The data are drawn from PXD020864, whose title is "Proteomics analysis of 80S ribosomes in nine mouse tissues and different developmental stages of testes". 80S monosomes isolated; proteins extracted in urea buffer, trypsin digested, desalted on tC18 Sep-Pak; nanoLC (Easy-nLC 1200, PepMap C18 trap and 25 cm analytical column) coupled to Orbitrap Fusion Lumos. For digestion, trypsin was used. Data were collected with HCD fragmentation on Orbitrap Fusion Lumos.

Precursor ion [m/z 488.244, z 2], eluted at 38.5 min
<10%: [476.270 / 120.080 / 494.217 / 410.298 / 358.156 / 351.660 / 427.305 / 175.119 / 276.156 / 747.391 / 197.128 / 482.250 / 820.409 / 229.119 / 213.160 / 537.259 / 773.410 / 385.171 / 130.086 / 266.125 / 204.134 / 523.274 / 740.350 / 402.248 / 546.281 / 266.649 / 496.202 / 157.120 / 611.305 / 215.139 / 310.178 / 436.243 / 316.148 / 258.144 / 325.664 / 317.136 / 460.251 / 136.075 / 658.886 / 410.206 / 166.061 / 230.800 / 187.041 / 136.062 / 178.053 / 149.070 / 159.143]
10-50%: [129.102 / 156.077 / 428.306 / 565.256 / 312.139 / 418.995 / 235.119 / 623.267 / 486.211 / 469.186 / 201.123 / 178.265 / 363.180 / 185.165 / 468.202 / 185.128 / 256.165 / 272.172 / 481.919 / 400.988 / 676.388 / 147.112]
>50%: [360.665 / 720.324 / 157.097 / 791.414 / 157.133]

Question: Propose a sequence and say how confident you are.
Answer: (carb)-LVPHQMAH
Probability correct: 90%
Runners-up: none close

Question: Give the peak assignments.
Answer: a1 = 129.102; y1 = 156.077; b1 = 157.097; int. VP = 197.128; int. PH = 235.119; b2 = 256.165; int. HQ = 266.125; y5 2+ = 312.139; y3 = 358.156; y6 2+ = 360.665; int. PHQ = 363.180; y4-H2O = 468.202; y4-NH3 = 469.186; y4 = 486.211; int. PHQM = 494.217; int. PHQMA = 565.256; y5 = 623.267; y6 = 720.324; b7 = 820.409

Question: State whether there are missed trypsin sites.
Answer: No missed sites.